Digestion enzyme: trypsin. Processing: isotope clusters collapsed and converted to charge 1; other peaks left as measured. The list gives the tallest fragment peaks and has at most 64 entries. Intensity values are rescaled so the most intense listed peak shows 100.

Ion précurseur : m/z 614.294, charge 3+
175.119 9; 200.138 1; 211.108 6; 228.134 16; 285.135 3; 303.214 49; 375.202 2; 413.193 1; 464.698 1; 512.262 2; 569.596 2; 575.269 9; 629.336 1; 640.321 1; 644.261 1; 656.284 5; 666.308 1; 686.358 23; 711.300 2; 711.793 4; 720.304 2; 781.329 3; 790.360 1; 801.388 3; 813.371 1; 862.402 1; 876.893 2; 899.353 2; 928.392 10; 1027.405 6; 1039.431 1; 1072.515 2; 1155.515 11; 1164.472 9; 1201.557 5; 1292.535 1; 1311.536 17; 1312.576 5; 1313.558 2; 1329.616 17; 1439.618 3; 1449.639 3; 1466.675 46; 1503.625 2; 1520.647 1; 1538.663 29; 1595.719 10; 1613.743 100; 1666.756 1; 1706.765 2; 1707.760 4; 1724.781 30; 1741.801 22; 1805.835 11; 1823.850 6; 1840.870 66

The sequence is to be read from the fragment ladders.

Converting the precursor at m/z 614.294 (3+) to neutral mass gives 1839.860 Da.

Stepping through the y ions from the C-terminus, beginning from water plus a proton (19.018):
y1 175.119: +156.101 = R
y2 303.214: +128.095 = K
y ion 629.336: +326.122 = a mass that would fit Y + Y
y ion 686.358: +57.022 = G
y ion 801.388: +115.030 = D
y ion 1072.515: +271.127 = a gap that could be D + R
y ion 1201.557: +129.042 = E
y ion 1329.616: +128.059 = Q
y ion 1466.675: +137.059 = H
y ion 1613.743: +147.068 = F
y ion 1741.801: +128.058 = Q
MH+ exceeds the last y ion by 99.07, corresponding to V

b ladder as read from the N-terminus, with a proton (1.007) as the base:
b2 228.134: +227.127 = a gap that could be A + R, or L/I + N, or Q + V
b3 375.202: +147.068 = F
b4 512.262: +137.060 = H
b5 640.321: +128.059 = Q
b ion 1155.515: +515.194 = residues left unassigned
b ion 1538.663: +383.148 = residues left unassigned
b ion 1666.756: +128.093 = K
What remains between the final b ion and the whole peptide (MH+, less water)? 156.10 = R

Result: VQFHQE<271.127>DG<326.122>KR, incomplete where a mass is shown.

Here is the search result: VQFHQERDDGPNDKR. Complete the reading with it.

RD accounts for the 271.127 gap (calc. 271.128).
PND accounts for the 326.122 gap (calc. 326.123).
Total: 1839.861 Da calculated, 1839.860 Da from the precursor.

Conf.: very high, 99%
Peak assignments: 175.12 (y1); 200.14 (a2); 211.11 (b2-NH3); 228.13 (b2); 285.14 (int(FH)); 303.21 (y2); 375.20 (b3); 413.19 (int(QFH)); 512.26 (b4); 629.34 (y5); 640.32 (b5); 686.36 (y6); 801.39 (y7); 862.40 (y14-H2O++); 1072.52 (y9); 1155.52 (b9); 1201.56 (y10); 1329.62 (y11); 1449.64 (y12-NH3); 1466.68 (y12); 1520.65 (b13-H2O); 1538.66 (b13); 1595.72 (y13-H2O); 1613.74 (y13); 1666.76 (b14); 1724.78 (y14-NH3); 1741.80 (y14); 1840.87 (precursor)